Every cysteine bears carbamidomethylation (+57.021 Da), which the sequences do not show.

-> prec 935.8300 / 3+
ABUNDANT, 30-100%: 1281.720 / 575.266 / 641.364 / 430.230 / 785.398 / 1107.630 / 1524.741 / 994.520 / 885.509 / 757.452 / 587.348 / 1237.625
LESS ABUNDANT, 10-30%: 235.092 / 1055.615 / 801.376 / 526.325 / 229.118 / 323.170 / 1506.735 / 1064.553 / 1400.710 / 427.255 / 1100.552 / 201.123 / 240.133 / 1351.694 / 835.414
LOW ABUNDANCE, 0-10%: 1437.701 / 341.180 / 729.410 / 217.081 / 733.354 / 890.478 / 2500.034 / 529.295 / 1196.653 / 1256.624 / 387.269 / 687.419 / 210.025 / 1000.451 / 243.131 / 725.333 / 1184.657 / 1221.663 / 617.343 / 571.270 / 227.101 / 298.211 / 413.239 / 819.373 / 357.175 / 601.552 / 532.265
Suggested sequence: DLANPDRVLIGGESSPEGLQAVAELVR (90%)
Theoretical neutral mass: 2804.4668 Da
Share of listed intensity explained: 52%
Backbone bonds with an ion: 13 of 26
Protein match: UDP-glucose 6-dehydrogenase (sqv-4, Q19905)
Observed mass: 2804.468 Da
Residues the ladder does not order: D1-L2, A3-N4, P5-L9, E13-S14, G18-L19, A21-V22, A23-E24, L25-R27
Ion assignments: 387.269 [y(3)], 587.348 [y(5)], 757.452 [y(7)], 885.509 [y(8)], 1055.615 [y(10)], 1184.657 [y(11)], 1281.720 [y(12)], 641.364 [y(12)++], 1196.653 [y(23)++], 229.118 [b(2)], 994.520 [b(9)], 1107.630 [b(10)], 1221.663 [b(12)], 1437.701 [b(14)], 1524.741 [b(15)], 1351.694 [y(13)-NH3], 1506.735 [b(15)-H2O], 201.123 [a(2)], 217.081 [internal-ES], 227.101 [internal-PE], 243.131 [internal-EL], 357.175 [internal-IGGE], 413.239 [internal-VAEL]

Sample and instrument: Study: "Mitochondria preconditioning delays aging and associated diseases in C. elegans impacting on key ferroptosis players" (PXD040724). Derived from Caenorhabditis elegans. Sample conditions: material: whole worms; extract: tryptic digest of worm lysate. Protein cleavage by trypsin. Acquisition instrument: Q Exactive.